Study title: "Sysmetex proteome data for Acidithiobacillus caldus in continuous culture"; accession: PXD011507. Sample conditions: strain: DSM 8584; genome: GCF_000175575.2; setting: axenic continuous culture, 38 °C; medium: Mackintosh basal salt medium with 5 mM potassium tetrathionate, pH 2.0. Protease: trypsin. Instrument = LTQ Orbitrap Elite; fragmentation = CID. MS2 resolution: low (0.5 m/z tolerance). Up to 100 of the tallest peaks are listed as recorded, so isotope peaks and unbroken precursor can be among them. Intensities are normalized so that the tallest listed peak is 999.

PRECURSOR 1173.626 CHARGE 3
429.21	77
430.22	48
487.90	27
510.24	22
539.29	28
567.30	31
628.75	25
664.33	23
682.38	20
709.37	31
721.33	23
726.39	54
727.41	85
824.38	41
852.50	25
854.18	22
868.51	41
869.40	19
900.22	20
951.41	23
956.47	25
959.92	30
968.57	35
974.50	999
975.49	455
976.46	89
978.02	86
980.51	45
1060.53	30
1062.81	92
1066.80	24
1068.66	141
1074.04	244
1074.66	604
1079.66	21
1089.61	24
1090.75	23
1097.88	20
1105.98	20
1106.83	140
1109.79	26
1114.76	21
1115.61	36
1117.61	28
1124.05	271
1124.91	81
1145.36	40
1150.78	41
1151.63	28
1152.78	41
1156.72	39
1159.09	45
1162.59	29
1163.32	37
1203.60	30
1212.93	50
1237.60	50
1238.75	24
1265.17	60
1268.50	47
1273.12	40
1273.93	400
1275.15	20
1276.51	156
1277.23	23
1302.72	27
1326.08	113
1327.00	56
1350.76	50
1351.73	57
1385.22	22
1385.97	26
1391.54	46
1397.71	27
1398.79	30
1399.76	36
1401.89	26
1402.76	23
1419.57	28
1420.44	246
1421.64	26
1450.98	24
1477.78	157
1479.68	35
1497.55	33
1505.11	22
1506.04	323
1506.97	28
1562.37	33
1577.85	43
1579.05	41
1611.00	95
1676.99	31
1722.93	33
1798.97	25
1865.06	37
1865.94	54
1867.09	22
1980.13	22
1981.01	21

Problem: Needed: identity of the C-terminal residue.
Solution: R, that is, arginine.

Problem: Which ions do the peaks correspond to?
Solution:
* 974.50 = y10
* 975.49 = y10+i
* 1074.04 = y32(3+)
* 1276.51 = y25(2+)
* 1068.66 = a11 or y32-NH3(3+)
* 1326.08 = y26(2+)
* 1062.81 = y21(2+)
* 709.37 = y7
* 567.30 = b6
* 1203.60 = y12
* 1162.59 = y23(2+)
* 539.29 = y5
* 1302.72 = y13
* 1401.89 = y14
* 956.47 = y10-H2O
* 1089.61 = y11
* 721.33 = b8-NH3
* 1402.76 = y14+i
* 664.33 = b7-NH3
* 510.24 = b5

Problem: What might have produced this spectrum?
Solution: LGEPLGNGMVQVLSGLRPGEIVVNDPPAGIGSGYR [99%]